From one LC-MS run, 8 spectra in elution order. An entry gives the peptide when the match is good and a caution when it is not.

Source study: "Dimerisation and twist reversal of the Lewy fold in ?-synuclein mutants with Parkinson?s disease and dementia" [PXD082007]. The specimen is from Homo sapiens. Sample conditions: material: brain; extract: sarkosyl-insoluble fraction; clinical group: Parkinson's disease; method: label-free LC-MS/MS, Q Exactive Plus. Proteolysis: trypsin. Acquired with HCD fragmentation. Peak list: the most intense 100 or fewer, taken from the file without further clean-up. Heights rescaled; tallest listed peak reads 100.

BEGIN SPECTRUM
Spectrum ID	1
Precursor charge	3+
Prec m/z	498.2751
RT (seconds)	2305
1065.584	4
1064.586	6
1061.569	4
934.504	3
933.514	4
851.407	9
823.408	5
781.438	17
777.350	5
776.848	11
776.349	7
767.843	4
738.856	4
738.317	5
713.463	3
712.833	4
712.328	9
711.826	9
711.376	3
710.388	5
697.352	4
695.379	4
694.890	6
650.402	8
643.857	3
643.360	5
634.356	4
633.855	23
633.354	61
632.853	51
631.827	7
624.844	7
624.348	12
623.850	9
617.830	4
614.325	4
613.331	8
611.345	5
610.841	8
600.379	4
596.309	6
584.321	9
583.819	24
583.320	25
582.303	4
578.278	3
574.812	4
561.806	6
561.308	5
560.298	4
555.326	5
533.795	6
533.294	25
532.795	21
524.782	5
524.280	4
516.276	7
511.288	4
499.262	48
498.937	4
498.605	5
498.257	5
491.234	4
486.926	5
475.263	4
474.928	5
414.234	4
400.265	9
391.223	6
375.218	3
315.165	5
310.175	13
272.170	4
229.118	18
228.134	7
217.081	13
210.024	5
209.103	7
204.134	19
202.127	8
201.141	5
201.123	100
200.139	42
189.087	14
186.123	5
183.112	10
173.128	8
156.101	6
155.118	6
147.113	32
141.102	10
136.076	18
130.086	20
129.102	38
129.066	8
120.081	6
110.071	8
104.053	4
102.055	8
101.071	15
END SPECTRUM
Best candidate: N(+0.98)IVTPRTPPPSQGK
Certainty: very strong
Modifications: deamidation on N1
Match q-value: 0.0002
Protein's organism: Homo sapiens
Peak assignments: 101.071 immonium Q | 129.102 y1-H2O | 130.086 y1-NH3 | 147.113 y1 | 186.123 y2-H2O | 201.123 a2 | 202.127 a2 13C | 204.134 y2 | 229.118 b2 | 310.175 b3-H2O | 315.165 y3-NH3 | 516.276 y5 | 524.280 y10-NH3²⁺ | 524.782 y10-NH3²⁺ 13C | 532.795 y10²⁺ | 533.294 y10²⁺ 13C | 533.795 y10²⁺ 13C2 | 583.320 y11²⁺ | 583.819 y11²⁺ 13C | 584.321 y11²⁺ 13C2 | 596.309 y6-NH3 | 613.331 y6 | 623.850 y12-H2O²⁺ | 624.348 y12-H2O²⁺ 13C | 624.844 y12-H2O²⁺ 13C2 | 632.853 y12²⁺ | 633.354 y12²⁺ 13C | 633.855 y12²⁺ 13C2 | 634.356 y12²⁺ 13C3 | 710.388 y7 | 1064.586 y10 | 1065.584 y10 13C

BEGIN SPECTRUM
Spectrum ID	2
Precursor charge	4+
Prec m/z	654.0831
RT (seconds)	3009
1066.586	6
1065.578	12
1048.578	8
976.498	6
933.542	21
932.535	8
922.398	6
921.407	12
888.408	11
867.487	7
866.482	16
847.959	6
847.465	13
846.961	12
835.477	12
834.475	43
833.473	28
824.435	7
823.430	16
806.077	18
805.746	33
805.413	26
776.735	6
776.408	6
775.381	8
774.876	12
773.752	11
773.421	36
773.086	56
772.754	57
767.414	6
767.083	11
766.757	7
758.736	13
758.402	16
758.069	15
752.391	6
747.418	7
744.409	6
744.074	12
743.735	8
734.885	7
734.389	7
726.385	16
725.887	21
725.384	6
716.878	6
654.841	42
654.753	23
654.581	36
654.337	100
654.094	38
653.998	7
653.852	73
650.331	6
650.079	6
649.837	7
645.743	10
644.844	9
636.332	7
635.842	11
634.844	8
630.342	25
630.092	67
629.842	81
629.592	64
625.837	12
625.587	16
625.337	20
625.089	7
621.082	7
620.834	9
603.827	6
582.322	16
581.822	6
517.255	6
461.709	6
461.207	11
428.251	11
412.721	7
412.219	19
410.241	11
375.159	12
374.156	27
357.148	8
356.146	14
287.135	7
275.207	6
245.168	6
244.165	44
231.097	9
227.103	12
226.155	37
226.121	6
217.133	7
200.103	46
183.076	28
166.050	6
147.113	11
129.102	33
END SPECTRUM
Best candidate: AQSGPVRSGPKPFSAPKPQTS(+79.97)PSPK
Certainty: moderate
Next best: AQSGPVRSGPKPFSAPKPQT(+79.97)SPSPK, very weak; AQSGPVRSGPKPFSAPKPQTSPS(+79.97)PK, very weak
The site of the modification is ambiguous.
Protein's organism: Homo sapiens
Peak assignments (first sequence): 129.102 y1-H2O | 147.113 y1 | 183.076 b2-NH3 | 200.103 b2 | 226.155 y2-H2O | 244.165 y2 | 245.168 y2 13C | 287.135 b3 | 410.241 y4-H2O | 412.219 y8-H3PO4²⁺ | 412.721 y8-H3PO4²⁺ 13C | 428.251 y4 | 461.207 y8²⁺ | 461.709 y8²⁺ 13C | 581.822 b12²⁺ | 603.827 y12-H3PO4²⁺ | 629.592 prec-H3PO4⁴⁺ | 629.842 prec-H3PO4⁴⁺ 13C | 630.092 prec-H3PO4⁴⁺ 13C2 | 630.342 prec-H3PO4⁴⁺ 13C3 | 725.384 b15-H2O²⁺ | 734.389 b15²⁺ | 734.885 b15²⁺ 13C | 774.876 y14²⁺ | 775.381 y14²⁺ 13C | 776.408 y22³⁺ | 805.413 y23³⁺ | 805.746 y23³⁺ 13C | 806.077 y23³⁺ 13C2 | 823.430 y8-H3PO4 | 824.435 y8-H3PO4 13C | 846.961 b17²⁺ | 847.465 b17²⁺ 13C | 847.959 b17²⁺ 13C2 | 921.407 y8 | 1048.578 y10-H3PO4 | 1065.578 b11 | 1066.586 b11 13C

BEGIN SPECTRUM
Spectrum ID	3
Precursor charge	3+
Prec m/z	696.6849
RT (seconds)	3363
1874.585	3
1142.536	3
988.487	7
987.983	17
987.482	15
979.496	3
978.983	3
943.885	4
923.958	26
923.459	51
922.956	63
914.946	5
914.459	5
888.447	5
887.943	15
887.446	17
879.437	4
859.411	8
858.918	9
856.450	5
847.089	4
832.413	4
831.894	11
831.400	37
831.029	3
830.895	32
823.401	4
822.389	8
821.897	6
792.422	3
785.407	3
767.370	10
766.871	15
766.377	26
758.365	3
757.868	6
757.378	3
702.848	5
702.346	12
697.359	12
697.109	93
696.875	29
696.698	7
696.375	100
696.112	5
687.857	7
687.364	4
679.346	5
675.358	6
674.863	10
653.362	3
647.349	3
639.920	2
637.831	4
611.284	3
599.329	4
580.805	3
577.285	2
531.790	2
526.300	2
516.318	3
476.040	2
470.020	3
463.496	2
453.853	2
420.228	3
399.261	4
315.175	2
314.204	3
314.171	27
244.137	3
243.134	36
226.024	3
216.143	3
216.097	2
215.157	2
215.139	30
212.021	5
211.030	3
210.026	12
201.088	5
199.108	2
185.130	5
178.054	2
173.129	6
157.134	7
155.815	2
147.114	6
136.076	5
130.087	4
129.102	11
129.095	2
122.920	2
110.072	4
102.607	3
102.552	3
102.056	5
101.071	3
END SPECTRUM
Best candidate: IEALEQENSELERENRK with an M+1 precursor
Certainty: very strong
Modifications: none
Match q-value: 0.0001
Protein's organism: Homo sapiens
Peak assignments: 101.071 immonium Q | 102.056 immonium E | 129.102 y1-H2O | 130.087 y1-NH3 | 147.114 y1 | 157.134 internal AL-CO | 185.130 internal AL | 201.088 internal EA | 215.139 a2 | 216.143 a2 13C | 243.134 b2 | 244.137 b2 13C | 314.171 b3 | 315.175 b3 13C | 580.805 y9²⁺ | 637.831 y10²⁺ | 702.346 y11²⁺ | 702.848 y11²⁺ 13C | 757.378 y12-H2O²⁺ | 757.868 y12-NH3²⁺ | 758.365 y12-NH3²⁺ 13C | 766.377 y12²⁺ | 821.897 y13-H2O²⁺ | 822.389 y13-NH3²⁺ | 830.895 y13²⁺ | 831.400 y13²⁺ 13C | 887.446 y14²⁺ | 887.943 y14²⁺ 13C | 888.447 y14²⁺ 13C2 | 922.956 y15²⁺ | 923.459 y15²⁺ 13C | 923.958 y15²⁺ 13C2 | 987.482 y16²⁺ | 987.983 y16²⁺ 13C | 988.487 y16²⁺ 13C2

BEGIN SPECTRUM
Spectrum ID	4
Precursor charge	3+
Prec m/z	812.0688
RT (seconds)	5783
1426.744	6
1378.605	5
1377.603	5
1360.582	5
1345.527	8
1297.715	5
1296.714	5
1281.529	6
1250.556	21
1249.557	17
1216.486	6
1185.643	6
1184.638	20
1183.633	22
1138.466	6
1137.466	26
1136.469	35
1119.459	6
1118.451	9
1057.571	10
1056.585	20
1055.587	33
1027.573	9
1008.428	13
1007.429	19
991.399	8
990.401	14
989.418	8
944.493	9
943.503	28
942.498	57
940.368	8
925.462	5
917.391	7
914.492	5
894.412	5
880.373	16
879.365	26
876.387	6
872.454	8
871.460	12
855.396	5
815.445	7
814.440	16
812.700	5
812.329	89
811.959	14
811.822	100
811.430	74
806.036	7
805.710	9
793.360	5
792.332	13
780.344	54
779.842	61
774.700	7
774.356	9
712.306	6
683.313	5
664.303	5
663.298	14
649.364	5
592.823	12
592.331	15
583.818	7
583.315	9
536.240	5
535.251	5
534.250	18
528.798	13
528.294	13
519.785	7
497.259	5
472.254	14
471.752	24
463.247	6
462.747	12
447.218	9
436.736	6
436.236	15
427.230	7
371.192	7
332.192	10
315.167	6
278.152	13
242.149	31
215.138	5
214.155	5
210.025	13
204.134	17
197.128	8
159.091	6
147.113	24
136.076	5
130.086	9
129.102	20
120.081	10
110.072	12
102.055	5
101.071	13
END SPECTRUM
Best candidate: QLRSESIGALQIEQSEESDQGK with an M+2 precursor
Certainty: very strong
Modifications: none
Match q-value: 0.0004
Protein's organism: Homo sapiens
Peak assignments: 101.071 a1 | 102.055 immonium E | 129.102 y1-H2O | 130.086 y1-NH3 | 147.113 y1 | 204.134 y2 | 214.155 a2 | 242.149 b2 | 315.167 y3-NH3 | 332.192 y3 | 371.192 internal QIE | 427.230 b8-H2O²⁺ | 436.236 b8²⁺ | 436.736 b8²⁺ 13C | 447.218 y4 | 462.747 b9-H2O²⁺ | 463.247 b9-H2O²⁺ 13C | 471.752 b9²⁺ | 472.254 b9²⁺ 13C | 519.785 b10-NH3²⁺ | 528.294 b10²⁺ | 528.798 b10²⁺ 13C | 534.250 y5 | 535.251 y5 13C | 583.315 b11-H2O²⁺ | 583.818 b11-H2O²⁺ 13C | 592.331 b11²⁺ | 663.298 y6 | 664.303 y6 13C | 792.332 y7 | 814.440 b7 | 815.445 b7 13C | 871.460 b8 | 879.365 y8 | 880.373 y8 13C | 925.462 b9-NH3 | 942.498 b9 | 943.503 b9 13C | 989.418 y9-H2O | 990.401 y9-NH3 | 991.399 y9-NH3 13C | 1007.429 y9 | 1008.428 y9 13C | 1055.587 b10 | 1056.585 b10 13C | 1118.451 y10-H2O | 1119.459 y10-H2O 13C | 1136.469 y10 | 1137.466 y10 13C | 1138.466 y10 13C2 | 1183.633 b11 | 1184.638 b11 13C | 1185.643 b11 13C2 | 1249.557 y11 | 1250.556 y11 13C | 1296.714 b12 | 1297.715 b12 13C | 1360.582 y12-NH3 | 1377.603 y12 | 1378.605 y12 13C

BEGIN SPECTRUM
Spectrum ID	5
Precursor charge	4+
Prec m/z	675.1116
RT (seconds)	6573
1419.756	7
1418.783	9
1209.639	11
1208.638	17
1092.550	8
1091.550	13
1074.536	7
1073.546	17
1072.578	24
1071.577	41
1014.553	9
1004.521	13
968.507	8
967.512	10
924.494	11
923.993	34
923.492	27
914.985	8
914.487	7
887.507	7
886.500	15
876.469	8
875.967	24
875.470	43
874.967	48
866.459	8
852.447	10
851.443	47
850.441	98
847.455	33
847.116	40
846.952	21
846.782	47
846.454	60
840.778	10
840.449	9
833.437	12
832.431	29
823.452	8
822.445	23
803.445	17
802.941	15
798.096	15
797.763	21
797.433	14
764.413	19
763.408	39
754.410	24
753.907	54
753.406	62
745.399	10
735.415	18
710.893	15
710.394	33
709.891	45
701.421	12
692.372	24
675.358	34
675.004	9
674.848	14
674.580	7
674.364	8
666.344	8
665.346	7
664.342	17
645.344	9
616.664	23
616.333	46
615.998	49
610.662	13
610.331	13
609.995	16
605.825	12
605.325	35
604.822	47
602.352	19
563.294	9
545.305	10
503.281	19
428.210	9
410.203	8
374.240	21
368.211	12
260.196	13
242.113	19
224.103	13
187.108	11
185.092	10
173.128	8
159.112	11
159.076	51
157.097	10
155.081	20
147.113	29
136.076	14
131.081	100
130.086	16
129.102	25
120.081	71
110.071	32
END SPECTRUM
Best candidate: SAFTRTVSPGSVSPIHGQGQVVENLK with an M+2 precursor
Certainty: very strong
Modifications: none
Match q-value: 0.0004
Protein's organism: Homo sapiens
Peak assignments: 110.071 immonium H | 120.081 immonium F | 129.102 y1-H2O | 130.086 y1-NH3 | 131.081 a2 | 147.113 y1 | 155.081 internal PG | 157.097 internal SP-CO | 159.076 b2 | 159.112 internal VS-CO | 185.092 internal SP | 187.108 internal VS | 224.103 internal SPG-H2O | 242.113 internal SPG | 260.196 y2 | 374.240 y3 | 503.281 y4 | 563.294 b5 | 602.352 y5 | 604.822 y11²⁺ | 605.325 y11²⁺ 13C | 605.825 y11²⁺ 13C2 | 615.998 y18³⁺ | 616.333 y18³⁺ 13C | 616.664 y18³⁺ 13C2 | 664.342 b6 | 665.346 b6 13C | 666.344 b6 13C2 | 701.421 y6 | 709.891 y13²⁺ | 710.394 y13²⁺ 13C | 710.893 y13²⁺ 13C2 | 735.415 a7 | 745.399 b7-H2O | 753.406 y14²⁺ | 753.907 y14²⁺ 13C | 754.410 y14²⁺ 13C2 | 763.408 b7 | 764.413 b7 13C | 797.433 y23³⁺ | 797.763 y23³⁺ 13C | 798.096 y23³⁺ 13C2 | 802.941 y15²⁺ | 803.445 y15²⁺ 13C | 822.445 a8 | 823.452 a8 13C | 832.431 b8-H2O | 833.437 b8-H2O 13C | 846.454 y16²⁺ | 846.952 y16²⁺ 13C | 847.455 y16²⁺ 13C2 | 850.441 b8 | 851.443 b8 13C | 852.447 b8 13C2 | 866.459 y17-NH3²⁺ | 874.967 y17²⁺ | 875.470 y17²⁺ 13C | 875.967 y17²⁺ 13C2 | 876.469 y17²⁺ 13C3 | 886.500 y8 | 887.507 y8 13C | 914.487 y18-H2O²⁺ | 914.985 y18-H2O²⁺ 13C | 923.492 y18²⁺ | 923.993 y18²⁺ 13C | 924.494 y18²⁺ 13C2 | 1004.521 b10 | 1014.553 y9 | 1071.577 y10 | 1072.578 y10 13C | 1073.546 b11-H2O | 1091.550 b11 | 1092.550 b11 13C | 1208.638 y11 | 1209.639 y11 13C | 1418.783 y13

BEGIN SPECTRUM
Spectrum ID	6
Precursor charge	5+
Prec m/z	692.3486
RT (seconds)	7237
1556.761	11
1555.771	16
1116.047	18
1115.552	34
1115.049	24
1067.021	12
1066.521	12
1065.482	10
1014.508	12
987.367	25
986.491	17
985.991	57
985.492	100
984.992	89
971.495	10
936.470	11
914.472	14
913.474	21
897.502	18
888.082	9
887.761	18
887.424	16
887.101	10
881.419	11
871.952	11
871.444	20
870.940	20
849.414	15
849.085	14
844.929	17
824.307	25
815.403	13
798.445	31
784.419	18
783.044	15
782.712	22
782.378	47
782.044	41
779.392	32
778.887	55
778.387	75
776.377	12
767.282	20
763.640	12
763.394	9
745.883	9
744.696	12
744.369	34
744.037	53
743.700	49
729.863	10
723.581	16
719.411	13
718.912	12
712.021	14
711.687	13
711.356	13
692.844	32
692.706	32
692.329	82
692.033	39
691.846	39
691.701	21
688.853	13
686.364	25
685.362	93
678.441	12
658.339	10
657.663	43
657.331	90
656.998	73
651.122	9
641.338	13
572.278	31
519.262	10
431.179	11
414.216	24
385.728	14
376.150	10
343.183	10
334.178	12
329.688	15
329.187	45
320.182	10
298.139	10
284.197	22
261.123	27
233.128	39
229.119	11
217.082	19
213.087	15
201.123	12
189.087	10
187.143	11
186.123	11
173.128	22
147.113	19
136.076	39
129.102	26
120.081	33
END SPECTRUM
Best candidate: GERQTIIDTVDPYPMGKPPLPRGYHTEC(+57.02)TK with an M+1 precursor
Certainty: very strong
Modifications: carbamidomethylation on C28
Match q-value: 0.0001
Protein's organism: Homo sapiens
Peak assignments: 129.102 y1-H2O | 136.076 immonium Y | 147.113 y1 | 173.128 internal TV-CO | 186.123 internal GK | 189.087 internal DT-CO | 201.123 internal TV | 213.087 internal DP | 217.082 internal DT | 229.119 internal ID | 233.128 internal PY-CO | 261.123 internal PY | 334.178 b6-H2O²⁺ | 343.183 b6²⁺ | 376.150 internal DPY | 414.216 internal PMGK | 431.179 internal DTVD | 519.262 y13³⁺ | 572.278 b5 | 656.998 y17³⁺ | 657.331 y17³⁺ 13C | 657.663 y17³⁺ 13C2 | 685.362 b6 | 686.364 b6 13C | 711.356 y18³⁺ | 711.687 y18³⁺ 13C | 712.021 y18³⁺ 13C2 | 729.863 y12²⁺ | 743.700 y19³⁺ | 744.037 y19³⁺ 13C | 744.369 y19³⁺ 13C2 | 778.387 y13²⁺ | 778.887 y13²⁺ 13C | 779.392 y13²⁺ 13C2 | 782.044 y20³⁺ | 782.378 y20³⁺ 13C | 782.712 y20³⁺ 13C2 | 783.044 y20³⁺ 13C3 | 798.445 b7 | 870.940 y15²⁺ | 871.444 y15²⁺ 13C | 871.952 y15²⁺ 13C2 | 887.101 y23³⁺ | 913.474 b8 | 914.472 b8 13C | 936.470 y16²⁺ | 984.992 y17²⁺ | 985.492 y17²⁺ 13C | 985.991 y17²⁺ 13C2 | 986.491 y17²⁺ 13C3 | 1014.508 b9 | 1066.521 y18²⁺ | 1067.021 y18²⁺ 13C | 1115.049 y19²⁺ | 1115.552 y19²⁺ 13C | 1116.047 y19²⁺ 13C2 | 1555.771 y13

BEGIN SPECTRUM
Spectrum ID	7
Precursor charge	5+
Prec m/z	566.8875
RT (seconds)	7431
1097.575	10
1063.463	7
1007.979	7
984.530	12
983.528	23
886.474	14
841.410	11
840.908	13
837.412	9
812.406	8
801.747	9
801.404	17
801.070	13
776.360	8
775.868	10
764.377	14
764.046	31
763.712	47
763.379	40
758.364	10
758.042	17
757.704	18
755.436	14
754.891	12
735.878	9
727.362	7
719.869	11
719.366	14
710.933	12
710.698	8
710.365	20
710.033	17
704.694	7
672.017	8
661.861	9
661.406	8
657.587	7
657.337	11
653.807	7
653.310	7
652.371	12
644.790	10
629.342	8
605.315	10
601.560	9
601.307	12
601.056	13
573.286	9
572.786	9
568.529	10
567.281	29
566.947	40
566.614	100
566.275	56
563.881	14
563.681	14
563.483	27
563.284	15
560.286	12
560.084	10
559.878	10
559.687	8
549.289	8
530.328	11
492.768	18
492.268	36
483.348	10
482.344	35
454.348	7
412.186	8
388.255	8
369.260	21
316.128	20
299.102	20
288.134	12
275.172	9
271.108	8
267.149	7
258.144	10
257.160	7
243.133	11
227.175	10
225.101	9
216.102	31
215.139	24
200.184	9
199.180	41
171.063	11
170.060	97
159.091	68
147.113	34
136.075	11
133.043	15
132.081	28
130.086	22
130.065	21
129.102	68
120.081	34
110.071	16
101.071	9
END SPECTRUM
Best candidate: WELIC(+57.02)DQERFQVKNPPHTYIQK with an M+1 precursor
Certainty: strong
Modifications: carbamidomethylation on C5
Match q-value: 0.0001
Protein's organism: Homo sapiens
Peak assignments: 101.071 immonium Q | 110.071 immonium H | 120.081 immonium F | 129.102 y1-H2O | 130.086 y1-NH3 | 133.043 immonium C(cam) | 136.075 immonium Y | 147.113 y1 | 159.091 immonium W | 257.160 y2-H2O | 258.144 y2-NH3 | 275.172 y2 | 288.134 a2 | 316.128 b2 | 388.255 y3 | 492.268 y8²⁺ | 492.768 y8²⁺ 13C | 549.289 y9²⁺ | 563.284 prec-NH3⁵⁺ | 563.483 prec-NH3⁵⁺ 13C | 563.681 prec-NH3⁵⁺ 13C2 | 563.881 prec-NH3⁵⁺ 13C3 | 652.371 y5 | 710.033 y17³⁺ | 710.365 y17³⁺ 13C | 710.698 y17³⁺ 13C2 | 763.379 y18³⁺ | 763.712 y18³⁺ 13C | 764.046 y18³⁺ 13C2 | 764.377 y18³⁺ 13C3 | 801.070 y19³⁺ | 801.404 y19³⁺ 13C | 886.474 y7 | 983.528 y8 | 984.530 y8 13C | 1097.575 y9

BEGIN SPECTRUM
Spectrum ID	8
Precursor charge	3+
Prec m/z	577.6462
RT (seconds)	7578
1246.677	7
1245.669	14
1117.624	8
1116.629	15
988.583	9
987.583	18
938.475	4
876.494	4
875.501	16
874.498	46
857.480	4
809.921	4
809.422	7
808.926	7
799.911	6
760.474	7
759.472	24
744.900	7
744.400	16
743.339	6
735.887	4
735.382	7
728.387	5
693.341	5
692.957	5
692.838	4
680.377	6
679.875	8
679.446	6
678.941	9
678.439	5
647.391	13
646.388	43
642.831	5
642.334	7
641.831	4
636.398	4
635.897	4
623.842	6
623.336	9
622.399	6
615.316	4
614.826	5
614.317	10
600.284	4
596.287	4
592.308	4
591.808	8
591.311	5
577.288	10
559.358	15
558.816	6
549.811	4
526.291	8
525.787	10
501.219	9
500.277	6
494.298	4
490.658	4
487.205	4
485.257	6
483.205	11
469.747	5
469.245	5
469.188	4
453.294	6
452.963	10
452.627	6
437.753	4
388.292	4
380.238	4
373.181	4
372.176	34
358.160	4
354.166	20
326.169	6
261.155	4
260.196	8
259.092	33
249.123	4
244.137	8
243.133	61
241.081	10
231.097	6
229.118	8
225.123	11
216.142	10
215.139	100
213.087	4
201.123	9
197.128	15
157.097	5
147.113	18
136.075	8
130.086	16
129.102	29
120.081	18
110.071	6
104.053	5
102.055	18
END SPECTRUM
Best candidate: LEELEEIDLSGNKLK with an M+1 precursor
Certainty: very strong
Modifications: none
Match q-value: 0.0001
Protein's organism: Homo sapiens
Peak assignments: 102.055 immonium E | 129.102 y1-H2O | 130.086 y1-NH3 | 147.113 y1 | 201.123 internal LS | 215.139 a2 | 216.142 a2 13C | 225.123 b2-H2O | 229.118 internal ID | 231.097 internal EE-CO | 241.081 internal EE-H2O | 243.133 b2 | 244.137 b2 13C | 259.092 internal EE | 260.196 y2 | 354.166 b3-H2O | 358.160 internal EID | 372.176 b3 | 373.181 b3 13C | 380.238 y7²⁺ | 388.292 y3 | 437.753 y8²⁺ | 485.257 b4 | 487.205 internal EEID | 494.298 y9²⁺ | 501.219 internal EELE | 549.811 y10-H2O²⁺ | 558.816 y10²⁺ | 559.358 y5 | 596.287 b5-H2O | 623.336 y11²⁺ | 623.842 y11²⁺ 13C | 646.388 y6 | 647.391 y6 13C | 679.875 y12²⁺ | 680.377 y12²⁺ 13C | 743.339 b6 | 744.400 y13²⁺ | 744.900 y13²⁺ 13C | 759.472 y7 | 760.474 y7 13C | 799.911 y14-H2O²⁺ | 808.926 y14²⁺ | 809.422 y14²⁺ 13C | 809.921 y14²⁺ 13C2 | 857.480 y8-NH3 | 874.498 y8 | 875.501 y8 13C | 987.583 y9 | 988.583 y9 13C | 1116.629 y10 | 1117.624 y10 13C | 1245.669 y11 | 1246.677 y11 13C